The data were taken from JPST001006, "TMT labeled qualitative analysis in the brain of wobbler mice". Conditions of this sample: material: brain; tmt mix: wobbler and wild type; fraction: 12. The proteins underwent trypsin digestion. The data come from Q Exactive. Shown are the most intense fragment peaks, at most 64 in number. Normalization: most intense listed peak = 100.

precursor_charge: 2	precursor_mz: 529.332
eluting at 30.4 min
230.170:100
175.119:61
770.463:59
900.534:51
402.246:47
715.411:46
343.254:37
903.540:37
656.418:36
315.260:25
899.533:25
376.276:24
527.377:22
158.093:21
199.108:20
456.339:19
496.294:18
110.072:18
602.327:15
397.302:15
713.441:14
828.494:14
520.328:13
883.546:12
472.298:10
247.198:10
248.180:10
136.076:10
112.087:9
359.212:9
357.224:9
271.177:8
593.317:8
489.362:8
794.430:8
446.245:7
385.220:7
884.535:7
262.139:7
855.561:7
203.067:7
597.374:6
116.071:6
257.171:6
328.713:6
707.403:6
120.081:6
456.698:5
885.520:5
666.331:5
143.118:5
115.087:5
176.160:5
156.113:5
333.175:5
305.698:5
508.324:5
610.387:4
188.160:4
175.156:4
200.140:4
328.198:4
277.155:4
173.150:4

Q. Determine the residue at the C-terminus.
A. R = arginine.

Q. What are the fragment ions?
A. {"175.119": "y1", "402.246": "y4", "602.327": "y6", "715.411": "y7", "343.254": "b1", "456.339": "b2", "527.377": "b3", "656.418": "b4", "713.441": "b5", "770.463": "b6", "883.546": "b7", "158.093": "y1-NH3", "271.177": "y2-NH3", "328.198": "y3-NH3", "385.220": "y4-NH3", "315.260": "a1", "520.328": "p-H2O++", "112.087": "immonium R-NH3", "230.170": "intact tag"}

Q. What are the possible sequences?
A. [TMT6plex]-ILAEGGIR
Posterior probability: 99%

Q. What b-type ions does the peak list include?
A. b1, b2, b3, b4, b5, b6 and b7.

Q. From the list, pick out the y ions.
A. y1, y4, y6 and y7.

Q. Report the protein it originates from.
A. Mitochondrial uncoupling protein 4 (Slc25a27, Q9D6D0), residues 179 to 186.

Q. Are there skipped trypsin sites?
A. None were missed.